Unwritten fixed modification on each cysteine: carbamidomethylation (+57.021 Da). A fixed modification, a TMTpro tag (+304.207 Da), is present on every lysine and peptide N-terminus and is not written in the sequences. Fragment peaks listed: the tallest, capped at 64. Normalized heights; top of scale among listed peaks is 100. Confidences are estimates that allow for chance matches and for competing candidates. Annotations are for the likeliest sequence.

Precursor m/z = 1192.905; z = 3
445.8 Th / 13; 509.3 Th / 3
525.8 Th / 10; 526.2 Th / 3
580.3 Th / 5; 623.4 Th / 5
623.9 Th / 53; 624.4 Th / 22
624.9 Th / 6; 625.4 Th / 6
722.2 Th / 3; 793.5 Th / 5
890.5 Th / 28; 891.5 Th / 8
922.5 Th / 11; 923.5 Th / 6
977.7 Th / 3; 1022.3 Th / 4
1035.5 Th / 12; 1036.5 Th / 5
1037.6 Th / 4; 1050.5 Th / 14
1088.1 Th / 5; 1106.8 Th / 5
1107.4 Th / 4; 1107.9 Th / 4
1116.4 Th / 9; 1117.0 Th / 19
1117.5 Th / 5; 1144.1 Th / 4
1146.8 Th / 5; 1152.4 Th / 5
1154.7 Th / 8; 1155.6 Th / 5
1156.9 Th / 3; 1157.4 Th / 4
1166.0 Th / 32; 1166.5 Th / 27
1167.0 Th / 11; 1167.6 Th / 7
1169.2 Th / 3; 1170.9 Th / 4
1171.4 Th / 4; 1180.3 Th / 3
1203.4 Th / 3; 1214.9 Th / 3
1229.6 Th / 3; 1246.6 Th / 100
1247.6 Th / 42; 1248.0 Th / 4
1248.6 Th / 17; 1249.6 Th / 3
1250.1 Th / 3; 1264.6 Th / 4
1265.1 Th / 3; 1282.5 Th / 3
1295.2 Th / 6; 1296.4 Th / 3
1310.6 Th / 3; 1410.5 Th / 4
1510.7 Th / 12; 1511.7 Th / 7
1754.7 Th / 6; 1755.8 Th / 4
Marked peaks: y_5 (793.5) | y_6 +P (890.5) | y_6(2+) (445.8) | y_7 +C (1050.5) | y_7(2+) (525.8) | y_9 +PV (1246.6) | y_9(2+) (623.9) | b_2 +GF (509.3) | b_3 +A (580.3) | b_7 (922.5) | b_8 +L (1035.5) | b_10 +CS (1282.5) | b_12 +DI (1510.7) | b_14 +DE (1754.7) | b_16(2+) +CE (1022.3) | b_17(2+) +M (1088.1) | b_18(2+) +G (1117.0) | b_19(2+) +V (1166.0) | y_9-17 (1229.6) | b_18-18(2+) (1107.4) | y_6 iso1 (891.5) | b_7 iso1 (923.5) | b_8 iso1 (1036.5) | y_9 iso1 (1247.6) | b_12 iso1 (1511.7) | b_14 iso1 (1755.8)
First choice: GFAGDGILCSDIDECEMGVPVCPPASSK (fairly high, 90%)
Modifications: only the fixed ones
Formula: C139[13C]14H244N34[15N]4O51S4
Calculated mass: 3575.6902 Da
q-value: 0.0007
Measured neutral mass: 3575.693 Da

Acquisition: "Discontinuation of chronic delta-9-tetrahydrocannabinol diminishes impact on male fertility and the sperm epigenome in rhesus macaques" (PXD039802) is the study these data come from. The sample under study is from Macaca mulatta. Sample details: run type: fraction series; material: seminal fluid; mixed conditions: pre-THC, moderate THC, heavy THC and post-discontinuation samples plus pooled reference. The protease here was trypsin. Acquired on Orbitrap Fusion. Fragments were measured at unit resolution, so match them within 0.5 m/z.